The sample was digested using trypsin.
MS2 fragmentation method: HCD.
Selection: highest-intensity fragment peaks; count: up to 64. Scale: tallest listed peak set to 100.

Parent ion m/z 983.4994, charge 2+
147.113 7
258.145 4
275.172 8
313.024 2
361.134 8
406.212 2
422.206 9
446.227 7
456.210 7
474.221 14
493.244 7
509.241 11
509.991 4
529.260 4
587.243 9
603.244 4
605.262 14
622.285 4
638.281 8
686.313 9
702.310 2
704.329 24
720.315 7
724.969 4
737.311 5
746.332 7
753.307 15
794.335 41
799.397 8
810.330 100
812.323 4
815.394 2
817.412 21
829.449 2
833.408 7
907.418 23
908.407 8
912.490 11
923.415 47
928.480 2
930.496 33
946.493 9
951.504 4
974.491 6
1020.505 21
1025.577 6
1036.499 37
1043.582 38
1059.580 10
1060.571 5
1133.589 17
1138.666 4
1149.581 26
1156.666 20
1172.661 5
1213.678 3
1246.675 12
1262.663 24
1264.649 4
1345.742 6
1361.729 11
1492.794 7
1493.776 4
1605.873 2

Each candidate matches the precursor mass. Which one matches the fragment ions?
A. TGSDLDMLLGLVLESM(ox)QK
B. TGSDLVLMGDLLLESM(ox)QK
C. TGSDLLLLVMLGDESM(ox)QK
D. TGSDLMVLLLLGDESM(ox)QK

Candidate D, TGSDLMVLLLLGDESM(ox)QK. Matches among the b and y ions: 9 for A, 11 for B, 15 for C and 22 for D.

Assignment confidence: 99%
Peaks accounted for: {"y7": 810.330, "y8": 923.415, "b10": 1043.582, "y9": 1036.499, "b9": 930.496, "y10": 1149.581, "y11": 1262.663, "b7": 704.329, "b8": 817.412, "b11": 1156.666, "y6": 753.307, "b5": 474.221, "b6": 605.262, "b9-18": 912.490, "y12": 1361.729, "y4": 509.241, "b7-18": 686.313, "y3": 422.206, "b6-18": 587.243, "b8-18": 799.397, "y2": 275.172, "b4": 361.134, "y5": 638.281, "b5-18": 456.210, "a5": 446.227, "y7-64": 746.332, "y1": 147.113, "b10-18": 1025.577, "parent-18^2": 974.491, "parent-64^2": 951.504, "y2-17": 258.145, "b11-18": 1138.666, "b12": 1213.678, "y14": 1605.873}